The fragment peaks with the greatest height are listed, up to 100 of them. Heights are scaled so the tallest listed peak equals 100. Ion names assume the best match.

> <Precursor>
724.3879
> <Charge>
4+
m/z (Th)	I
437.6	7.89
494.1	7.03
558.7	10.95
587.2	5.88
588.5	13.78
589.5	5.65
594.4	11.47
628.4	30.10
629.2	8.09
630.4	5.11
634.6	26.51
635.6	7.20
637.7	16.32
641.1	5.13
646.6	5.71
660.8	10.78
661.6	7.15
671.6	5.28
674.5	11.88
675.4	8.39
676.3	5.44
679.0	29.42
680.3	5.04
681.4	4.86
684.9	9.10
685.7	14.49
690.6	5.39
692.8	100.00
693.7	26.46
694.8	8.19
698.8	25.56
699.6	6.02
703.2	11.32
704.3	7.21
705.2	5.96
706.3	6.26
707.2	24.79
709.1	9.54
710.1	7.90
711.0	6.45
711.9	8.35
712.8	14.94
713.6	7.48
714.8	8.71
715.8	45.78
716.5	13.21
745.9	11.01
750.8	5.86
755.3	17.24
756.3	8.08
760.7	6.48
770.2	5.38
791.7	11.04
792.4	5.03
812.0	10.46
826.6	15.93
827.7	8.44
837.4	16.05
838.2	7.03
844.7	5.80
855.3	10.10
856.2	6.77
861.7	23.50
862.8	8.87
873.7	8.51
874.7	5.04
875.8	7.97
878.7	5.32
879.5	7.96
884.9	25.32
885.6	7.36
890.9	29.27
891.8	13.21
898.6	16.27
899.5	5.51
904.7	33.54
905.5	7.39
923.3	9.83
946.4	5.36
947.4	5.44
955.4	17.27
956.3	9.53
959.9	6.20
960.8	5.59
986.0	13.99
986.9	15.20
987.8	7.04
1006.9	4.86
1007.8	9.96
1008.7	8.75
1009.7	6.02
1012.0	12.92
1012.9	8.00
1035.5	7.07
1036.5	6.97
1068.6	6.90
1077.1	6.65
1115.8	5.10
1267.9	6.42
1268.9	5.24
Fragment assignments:
- 558.7: b10²⁺
- 588.5: y6
- 589.5: y6 13C
- 594.4: y17³⁺
- 634.6: y12²⁺
- 637.7: b12²⁺
- 698.8: y13²⁺
- 712.8: y20³⁺
- 755.3: y14²⁺
- 760.7: b7
- 826.6: y8
- 827.7: y8 13C
- 873.7: b8
- 874.7: b8 13C
- 890.9: y17²⁺
- 955.4: y18²⁺
- 986.0: b18²⁺
- 986.9: b9
- 987.8: b9 13C
- 1012.0: y19²⁺
- 1115.8: b10
- 1267.9: y12
- 1268.9: y12 13C
Ranking:
1. ALSDHHVLLEGTLLKPNMVTHGSEAPK (0.99)
Calculated monoisotopic mass: 2893.5120 Da
Mass error: +3.6 ppm
Cleavages seen: 11 of 26
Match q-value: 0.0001

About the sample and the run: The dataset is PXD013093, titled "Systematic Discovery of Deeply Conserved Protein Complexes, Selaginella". Species: Selaginella moellendorffii. The sample: run type: fraction series; material: green tissue; extract: native protein extract, size exclusion chromatography; fraction: SEC fraction 20. The proteins underwent trypsin digestion. The spectra were recorded on Orbitrap Fusion Lumos. Low-resolution MS/MS; allow 0.5 m/z on fragment masses.